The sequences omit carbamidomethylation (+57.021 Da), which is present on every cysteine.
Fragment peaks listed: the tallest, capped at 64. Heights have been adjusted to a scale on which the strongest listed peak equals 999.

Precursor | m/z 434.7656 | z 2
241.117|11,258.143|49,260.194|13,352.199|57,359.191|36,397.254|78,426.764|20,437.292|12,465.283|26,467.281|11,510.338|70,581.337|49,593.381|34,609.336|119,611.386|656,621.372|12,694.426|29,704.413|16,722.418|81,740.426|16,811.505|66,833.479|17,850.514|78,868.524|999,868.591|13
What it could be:
1) GK[Lactyl]TLHIK (0.75)
Precursor neutral mass: 867.517 Da
Fragment assignments: y2 at 260.194, y3 at 397.254, y4 at 510.338, y5 at 611.386, y6 at 811.505, b2 at 258.143, b3 at 359.191, b5 at 609.336, b6 at 722.418, y5-H2O at 593.381, b2-NH3 at 241.117, b6-H2O at 704.413, a5 at 581.337, a6 at 694.426, prec at 868.524, int TLH at 352.199, int TLHI at 465.283

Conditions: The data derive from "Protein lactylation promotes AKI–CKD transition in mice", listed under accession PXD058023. Species: Mus musculus. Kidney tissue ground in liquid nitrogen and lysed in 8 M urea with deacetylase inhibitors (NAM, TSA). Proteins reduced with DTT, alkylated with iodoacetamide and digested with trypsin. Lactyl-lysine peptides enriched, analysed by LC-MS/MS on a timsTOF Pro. Experimental condition: material: kidney. Protease used: trypsin. Measured on timsTOF Pro. Peaks come from MaxQuant's processed lists, in which most multiply charged fragments are given as 1+.